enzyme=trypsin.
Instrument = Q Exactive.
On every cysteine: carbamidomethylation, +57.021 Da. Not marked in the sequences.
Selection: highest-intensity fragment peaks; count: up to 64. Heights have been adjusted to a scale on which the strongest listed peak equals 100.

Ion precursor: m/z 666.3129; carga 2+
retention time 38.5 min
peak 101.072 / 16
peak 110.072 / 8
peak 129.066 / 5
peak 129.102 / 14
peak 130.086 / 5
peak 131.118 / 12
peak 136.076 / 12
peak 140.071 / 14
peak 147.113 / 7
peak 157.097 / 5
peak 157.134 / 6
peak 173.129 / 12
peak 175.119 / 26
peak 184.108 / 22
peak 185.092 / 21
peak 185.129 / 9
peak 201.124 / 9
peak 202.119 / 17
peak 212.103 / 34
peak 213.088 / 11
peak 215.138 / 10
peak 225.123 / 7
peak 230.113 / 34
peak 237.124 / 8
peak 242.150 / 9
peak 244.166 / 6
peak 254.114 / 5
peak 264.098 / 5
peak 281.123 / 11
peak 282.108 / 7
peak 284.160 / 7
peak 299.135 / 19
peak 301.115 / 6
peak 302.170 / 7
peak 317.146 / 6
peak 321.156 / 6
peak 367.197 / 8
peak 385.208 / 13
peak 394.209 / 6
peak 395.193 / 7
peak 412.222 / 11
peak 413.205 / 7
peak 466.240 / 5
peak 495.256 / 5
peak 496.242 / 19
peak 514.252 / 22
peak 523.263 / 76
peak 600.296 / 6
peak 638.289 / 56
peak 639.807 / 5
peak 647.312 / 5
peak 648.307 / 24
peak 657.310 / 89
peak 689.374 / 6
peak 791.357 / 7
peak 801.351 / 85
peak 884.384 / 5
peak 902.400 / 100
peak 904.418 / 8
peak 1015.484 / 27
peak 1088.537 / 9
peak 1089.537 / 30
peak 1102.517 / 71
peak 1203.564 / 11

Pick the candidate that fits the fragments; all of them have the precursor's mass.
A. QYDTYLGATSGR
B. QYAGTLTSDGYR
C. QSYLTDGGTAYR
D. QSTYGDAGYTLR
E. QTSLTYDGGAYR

Answer: E, QTSLTYDGGAYR. b and y ions matched to peaks: 2 for A, 2 for B, 2 for C, 4 for D and 11 for E.

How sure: secure
Identified fragments: a1 at 101.072, int GA at 129.066, Imm-Y at 136.076, int SL-CO at 173.129, y1 at 175.119, int SL at 201.124, a2 at 202.119, b2-H2O at 212.103, b2-NH3 at 213.088, int LT at 215.138, b2 at 230.113, int TSL-H2O at 284.160, b3-H2O at 299.135, int DGGA at 301.115, int TSL at 302.170, b3 at 317.146, y2-NH3 at 321.156, b4-H2O at 412.222, b4-NH3 at 413.205, y4 at 466.240, b5-NH3 at 514.252, y5 at 523.263, y6 at 638.289, precursor-H2O++ at 657.310, b7-H2O at 791.357, y7 at 801.351, y8-H2O at 884.384, y8 at 902.400, y9 at 1015.484, y10 at 1102.517, y11 at 1203.564